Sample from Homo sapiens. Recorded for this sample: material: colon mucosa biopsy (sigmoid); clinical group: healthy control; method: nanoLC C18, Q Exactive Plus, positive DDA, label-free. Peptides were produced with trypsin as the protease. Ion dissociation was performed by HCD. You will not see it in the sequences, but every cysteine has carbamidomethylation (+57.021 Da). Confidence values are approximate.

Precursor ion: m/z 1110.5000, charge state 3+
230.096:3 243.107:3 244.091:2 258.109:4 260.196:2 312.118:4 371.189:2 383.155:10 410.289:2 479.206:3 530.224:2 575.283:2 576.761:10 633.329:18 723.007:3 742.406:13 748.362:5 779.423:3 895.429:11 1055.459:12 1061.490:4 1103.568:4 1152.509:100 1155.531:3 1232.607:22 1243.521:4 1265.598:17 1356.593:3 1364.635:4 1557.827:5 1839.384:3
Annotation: y6 633.329 | y7 +D 748.362 | y8 +F 895.429 | y9 +C 1055.459 | y10 +P 1152.509 | y10++ 576.761 | y11 +I 1265.598 | int(DQ) 244.091 | int(QE) 258.109
Sequences that fit:
  GMQELGVHPDQETYTDYVIPCFDSVNSAR isolated at M+1 - 0.60
  other - 0.40
Measured neutral mass: 3328.478 Da (M+1 peak)